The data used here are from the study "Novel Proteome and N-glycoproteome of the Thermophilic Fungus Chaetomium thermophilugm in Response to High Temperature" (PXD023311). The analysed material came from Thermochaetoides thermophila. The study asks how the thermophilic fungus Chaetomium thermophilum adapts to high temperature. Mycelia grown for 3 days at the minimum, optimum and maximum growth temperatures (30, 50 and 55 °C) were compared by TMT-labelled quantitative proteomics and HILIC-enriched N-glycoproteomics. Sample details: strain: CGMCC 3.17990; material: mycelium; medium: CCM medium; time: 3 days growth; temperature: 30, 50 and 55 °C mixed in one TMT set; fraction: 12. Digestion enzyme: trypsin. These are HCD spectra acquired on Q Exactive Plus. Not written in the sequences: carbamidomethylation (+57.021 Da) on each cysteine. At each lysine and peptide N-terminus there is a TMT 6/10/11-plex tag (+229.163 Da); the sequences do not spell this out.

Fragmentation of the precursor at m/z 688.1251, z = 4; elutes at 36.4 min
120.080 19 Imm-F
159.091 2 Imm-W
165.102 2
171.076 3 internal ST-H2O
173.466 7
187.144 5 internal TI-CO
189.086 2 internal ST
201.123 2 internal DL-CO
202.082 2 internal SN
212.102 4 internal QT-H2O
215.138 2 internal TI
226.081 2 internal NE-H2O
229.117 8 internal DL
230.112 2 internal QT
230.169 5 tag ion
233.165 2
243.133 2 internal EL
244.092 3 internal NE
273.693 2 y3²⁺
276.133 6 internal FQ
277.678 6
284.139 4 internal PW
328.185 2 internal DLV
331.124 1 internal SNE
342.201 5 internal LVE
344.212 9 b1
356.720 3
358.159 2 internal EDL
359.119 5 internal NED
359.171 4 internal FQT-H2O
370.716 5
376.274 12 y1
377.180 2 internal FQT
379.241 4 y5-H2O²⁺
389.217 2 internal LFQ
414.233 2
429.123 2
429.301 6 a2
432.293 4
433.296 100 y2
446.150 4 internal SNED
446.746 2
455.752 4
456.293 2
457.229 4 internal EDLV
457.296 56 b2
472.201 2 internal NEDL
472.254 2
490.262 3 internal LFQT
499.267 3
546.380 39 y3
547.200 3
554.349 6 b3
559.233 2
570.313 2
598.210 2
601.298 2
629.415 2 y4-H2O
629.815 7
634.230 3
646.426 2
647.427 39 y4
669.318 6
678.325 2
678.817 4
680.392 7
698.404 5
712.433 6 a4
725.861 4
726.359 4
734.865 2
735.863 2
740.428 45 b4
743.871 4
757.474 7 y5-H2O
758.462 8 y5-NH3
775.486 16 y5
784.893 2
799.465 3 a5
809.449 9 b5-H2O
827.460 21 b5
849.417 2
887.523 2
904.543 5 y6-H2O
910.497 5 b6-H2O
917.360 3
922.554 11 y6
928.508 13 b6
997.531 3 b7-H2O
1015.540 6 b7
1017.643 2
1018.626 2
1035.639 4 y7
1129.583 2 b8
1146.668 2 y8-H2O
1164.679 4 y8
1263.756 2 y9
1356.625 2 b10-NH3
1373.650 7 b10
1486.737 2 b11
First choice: NLPWSTSNEDLVELFQTIGK
Probability correct: 0.99
Alternatives: n/a
Mods: only the fixed ones; Backbone bonds with an ion: 18 of 19; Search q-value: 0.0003; Order not fixed by the main ion series: E9-D10